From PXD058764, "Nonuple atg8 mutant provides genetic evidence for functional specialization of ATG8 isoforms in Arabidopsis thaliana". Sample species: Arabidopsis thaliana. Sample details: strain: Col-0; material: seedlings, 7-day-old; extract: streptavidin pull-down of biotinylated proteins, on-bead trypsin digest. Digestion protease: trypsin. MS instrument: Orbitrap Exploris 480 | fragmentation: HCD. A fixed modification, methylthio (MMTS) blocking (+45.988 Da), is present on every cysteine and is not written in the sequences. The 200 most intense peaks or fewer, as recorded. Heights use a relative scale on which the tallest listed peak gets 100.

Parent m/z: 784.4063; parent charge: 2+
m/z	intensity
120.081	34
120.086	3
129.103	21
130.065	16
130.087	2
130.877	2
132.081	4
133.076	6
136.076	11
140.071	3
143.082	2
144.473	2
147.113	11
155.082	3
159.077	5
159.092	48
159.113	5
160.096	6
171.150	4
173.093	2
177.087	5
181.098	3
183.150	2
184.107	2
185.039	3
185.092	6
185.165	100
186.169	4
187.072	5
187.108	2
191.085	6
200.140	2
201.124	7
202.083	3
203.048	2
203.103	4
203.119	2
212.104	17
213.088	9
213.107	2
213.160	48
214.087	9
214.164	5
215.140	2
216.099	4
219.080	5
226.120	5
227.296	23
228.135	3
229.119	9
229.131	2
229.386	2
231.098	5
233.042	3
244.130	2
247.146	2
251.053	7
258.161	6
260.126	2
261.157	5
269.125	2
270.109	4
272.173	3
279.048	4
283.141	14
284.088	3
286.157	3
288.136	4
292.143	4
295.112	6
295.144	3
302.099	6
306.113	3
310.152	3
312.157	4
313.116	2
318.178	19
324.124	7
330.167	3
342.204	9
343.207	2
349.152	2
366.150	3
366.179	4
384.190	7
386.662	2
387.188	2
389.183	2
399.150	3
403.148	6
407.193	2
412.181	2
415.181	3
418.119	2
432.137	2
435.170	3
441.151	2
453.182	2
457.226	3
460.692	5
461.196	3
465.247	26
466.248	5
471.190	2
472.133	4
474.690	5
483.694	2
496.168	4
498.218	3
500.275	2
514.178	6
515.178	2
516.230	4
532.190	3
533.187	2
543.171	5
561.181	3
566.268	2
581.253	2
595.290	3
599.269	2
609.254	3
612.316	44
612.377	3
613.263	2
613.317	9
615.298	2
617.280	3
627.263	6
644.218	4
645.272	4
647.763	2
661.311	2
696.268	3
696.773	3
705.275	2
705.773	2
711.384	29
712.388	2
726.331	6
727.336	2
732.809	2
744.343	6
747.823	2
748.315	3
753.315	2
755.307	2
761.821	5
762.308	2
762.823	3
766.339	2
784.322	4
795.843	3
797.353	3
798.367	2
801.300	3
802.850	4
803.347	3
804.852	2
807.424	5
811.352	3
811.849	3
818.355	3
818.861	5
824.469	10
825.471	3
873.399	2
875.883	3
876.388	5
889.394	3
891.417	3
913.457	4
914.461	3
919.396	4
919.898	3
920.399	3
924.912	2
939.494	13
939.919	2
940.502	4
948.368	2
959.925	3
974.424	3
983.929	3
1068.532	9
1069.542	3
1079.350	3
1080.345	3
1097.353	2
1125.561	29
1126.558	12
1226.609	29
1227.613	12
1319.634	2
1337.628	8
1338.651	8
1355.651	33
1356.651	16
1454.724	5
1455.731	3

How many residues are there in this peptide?
It has 14 residues.

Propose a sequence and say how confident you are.
1. IVETGEDIVFFGNK [very high, 99%]

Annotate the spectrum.
a2+	185.165
b2+	213.160
y5+	612.316
imm. F	120.081
y12+	1355.651
y10+	1125.561
y11+	1226.609
y6+	711.384
y4+	465.247
y1-H2O+	129.103
y3+	318.178
y12+ M+1	1356.651
y8+	939.494
y10+ M+1	1126.558
y11+ M+1	1227.613
y1+	147.113
y7+	824.469
b3+	342.204
int. VE	229.119
int. ET-H2O	213.088
y5+ M+1	613.317
y9+	1068.532
int. VE-CO	201.124
b7+	744.343
int. GED	302.099
b7-H2O+	726.331
int. TGED	403.148
int. GE	187.072
int. TG	159.077
y2+	261.157
y13+	1454.724
int. ET	231.098
b2+ M+1	214.164
y4+ M+1	466.248
a2+ M+1	186.169
y8+ M+1	940.502
int. ET-CO	203.103
int. VET-H2O	312.157
y7+ M+1	825.471
y13+ M+1	1455.731
y9+ M+1	1069.542
int. GEDI	415.181
y5-NH3+	595.290
int. VET	330.167
int. FF	295.144
int. GED-H2O	284.088
y6+ M+1	712.388
int. VETG	387.188
b3+ M+1	343.207
b7-H2O+ M+1	727.336
int. VF	247.146
b5+	500.275
y2-NH3+	244.130
y1-NH3+	130.087